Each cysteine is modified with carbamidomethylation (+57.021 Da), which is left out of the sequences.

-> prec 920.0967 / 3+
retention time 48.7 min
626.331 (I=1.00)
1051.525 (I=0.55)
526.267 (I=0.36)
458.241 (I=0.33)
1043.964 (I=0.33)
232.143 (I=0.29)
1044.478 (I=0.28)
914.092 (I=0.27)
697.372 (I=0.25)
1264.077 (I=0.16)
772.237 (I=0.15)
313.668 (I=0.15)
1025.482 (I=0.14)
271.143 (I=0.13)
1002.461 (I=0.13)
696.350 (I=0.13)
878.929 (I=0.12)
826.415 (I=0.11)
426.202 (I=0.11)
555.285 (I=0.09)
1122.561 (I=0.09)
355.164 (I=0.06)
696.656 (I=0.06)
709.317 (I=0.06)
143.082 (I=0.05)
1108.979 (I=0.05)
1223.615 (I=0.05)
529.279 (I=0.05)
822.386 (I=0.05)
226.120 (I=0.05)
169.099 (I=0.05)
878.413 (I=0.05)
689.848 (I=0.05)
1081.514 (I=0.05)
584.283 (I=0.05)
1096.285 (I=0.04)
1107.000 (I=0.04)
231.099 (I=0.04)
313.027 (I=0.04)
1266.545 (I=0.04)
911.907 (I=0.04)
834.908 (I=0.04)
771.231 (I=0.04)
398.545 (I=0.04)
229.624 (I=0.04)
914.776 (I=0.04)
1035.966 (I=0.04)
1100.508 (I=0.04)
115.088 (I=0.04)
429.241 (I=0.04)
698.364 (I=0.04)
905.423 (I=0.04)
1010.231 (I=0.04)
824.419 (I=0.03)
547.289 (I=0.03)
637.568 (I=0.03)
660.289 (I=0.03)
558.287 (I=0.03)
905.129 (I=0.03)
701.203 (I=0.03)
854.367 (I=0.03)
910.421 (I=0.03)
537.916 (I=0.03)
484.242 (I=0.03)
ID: APPGTPPCRLCCPATAPQEAPAPEGR (confidence 0.90)
Modifications: only the fixed ones; Chemical formula: C115H184N36O37S3; Theoretical neutral mass: 2757.2785 Da; Precursor mass error: -3.7 ppm; Intensity explained: 56%; Bonds covered: 11 of 25; Protein match: Zinc finger protein 428 (ZNF428, Q96B54); Location: 104-129
Peaks accounted for: 169.099: b2; 226.120: internal PQ; 229.624: y4^2; 232.143: y2; 313.668: y6^2; 355.164: internal PQE; 426.202: internal APQE; 458.241: y4; 526.267: y10^2; 529.279: y5; 547.289: internal PPGTPP; 626.331: y6; 696.350: y14^2; 697.372: y7; 826.415: y8; 1051.525: y10; 1107.000: b21-NH3^2; 1122.561: y11; 1223.615: y12; 1264.077: b24^2

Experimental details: Biological source: Homo sapiens. Fragmentation was carried out by HCD.